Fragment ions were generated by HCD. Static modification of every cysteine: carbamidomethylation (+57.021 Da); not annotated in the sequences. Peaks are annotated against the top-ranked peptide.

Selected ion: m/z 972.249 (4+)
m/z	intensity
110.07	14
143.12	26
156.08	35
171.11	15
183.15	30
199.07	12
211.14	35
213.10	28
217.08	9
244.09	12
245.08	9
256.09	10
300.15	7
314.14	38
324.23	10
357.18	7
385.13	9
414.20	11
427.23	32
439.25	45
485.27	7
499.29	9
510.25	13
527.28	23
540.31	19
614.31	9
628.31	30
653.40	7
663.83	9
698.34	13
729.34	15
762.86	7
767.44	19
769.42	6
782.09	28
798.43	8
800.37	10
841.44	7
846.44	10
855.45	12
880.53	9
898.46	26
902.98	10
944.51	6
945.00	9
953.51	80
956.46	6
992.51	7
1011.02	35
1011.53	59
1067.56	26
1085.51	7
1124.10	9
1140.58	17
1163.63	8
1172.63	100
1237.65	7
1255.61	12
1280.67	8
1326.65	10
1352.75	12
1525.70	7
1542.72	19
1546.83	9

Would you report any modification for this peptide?
No.

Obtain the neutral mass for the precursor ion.
3884.967 Da [(m/z − 1.00728) × 4].

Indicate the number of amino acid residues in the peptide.
Peptide length = 36 residues.

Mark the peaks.
imm(H) 110.07; a(2) 143.12; y(1) 156.08; b(2) 171.11; int PL-CO 183.15; int SE-H2O 199.07; int PL 211.14; y(2) 213.10; int SE 217.08; int EN 244.09; int ED 245.08; b(3) 300.15; y(3) 314.14; int PLI 324.23; int IEN 357.18; b(4) 414.20; y(4) 427.23; int PLID 439.25; int ENIK 485.27; a(5) 499.29; b(5)-NH3 510.25; b(5) 527.28; y(5) 540.31; b(11)^2 628.31; y(6) 653.40; b(12)^2 663.83; b(13)-H2O^2 698.34; b(14)-H2O^2 762.86; y(7) 767.44; b(7) 769.42; y(22)^3 782.09; y(16)-H2O^2 846.44; y(16)^2 855.45; y(8) 880.53; b(8) 898.46; y(18)-H2O^2 944.51; y(18)-H2O^2+i 945.00; y(18)^2 953.51; y(19)^2 1011.02; y(19)^2+i 1011.53; y(20)^2 1067.56; y(21)^2 1124.10; b(10) 1140.58; y(22)-H2O^2 1163.63; y(22)^2 1172.63; b(11) 1255.61; y(24)^2 1280.67; b(12) 1326.65; y(13) 1352.75; b(14)-NH3 1525.70; b(14) 1542.72; y(15) 1546.83

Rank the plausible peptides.
GIENIKNEIEDASEPLIDPVYGHGSQSLINLLLTGH
Reliability: very high, 99%

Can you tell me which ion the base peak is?
The ion at m/z 1172.63 is y(22)^2, corresponding to the last 22 residues (PLIDPVYGHGSQSLINLLLTGH), charge 2+.